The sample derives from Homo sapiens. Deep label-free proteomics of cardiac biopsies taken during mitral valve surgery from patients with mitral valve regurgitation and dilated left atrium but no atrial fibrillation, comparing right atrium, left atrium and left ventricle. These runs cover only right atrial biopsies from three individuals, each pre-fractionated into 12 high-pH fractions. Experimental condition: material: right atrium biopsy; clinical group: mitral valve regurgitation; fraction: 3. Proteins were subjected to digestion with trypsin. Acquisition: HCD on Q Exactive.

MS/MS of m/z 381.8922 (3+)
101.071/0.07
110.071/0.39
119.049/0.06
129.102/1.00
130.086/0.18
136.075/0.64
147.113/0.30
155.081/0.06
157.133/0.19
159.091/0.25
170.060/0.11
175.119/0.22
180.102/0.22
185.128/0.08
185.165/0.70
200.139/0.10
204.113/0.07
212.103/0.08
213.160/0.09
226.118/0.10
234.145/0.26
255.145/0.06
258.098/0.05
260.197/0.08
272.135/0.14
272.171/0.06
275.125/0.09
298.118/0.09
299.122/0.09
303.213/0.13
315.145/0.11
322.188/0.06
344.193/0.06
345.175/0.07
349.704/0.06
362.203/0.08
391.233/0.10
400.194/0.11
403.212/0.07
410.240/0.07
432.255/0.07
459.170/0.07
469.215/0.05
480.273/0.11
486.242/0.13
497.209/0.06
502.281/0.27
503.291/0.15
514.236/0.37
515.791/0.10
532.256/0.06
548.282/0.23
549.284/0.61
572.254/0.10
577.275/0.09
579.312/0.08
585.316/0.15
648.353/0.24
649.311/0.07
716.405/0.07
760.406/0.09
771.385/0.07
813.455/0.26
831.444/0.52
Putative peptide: IAKAEEELIK
Probability: 99%
Close rivals: n/a
Modified residues: none
Formula: C51H90N12O17
Theoretical neutral mass: 1142.6547 Da
Mass error: +0.1 ppm
Bonds covered: 7 of 9
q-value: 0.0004
Observed mass: 1142.655 Da
Order not fixed by the main ion series: none
Ions assigned: 129.102 -> y1-H2O+; 130.086 -> y1-NH3+; 147.113 -> y1+; 157.133 -> a2+; 185.128 -> b2+; 260.197 -> y2+; 480.273 -> y8++; 515.791 -> y9++; 760.406 -> y6+; 771.385 -> b7+; 831.444 -> y7+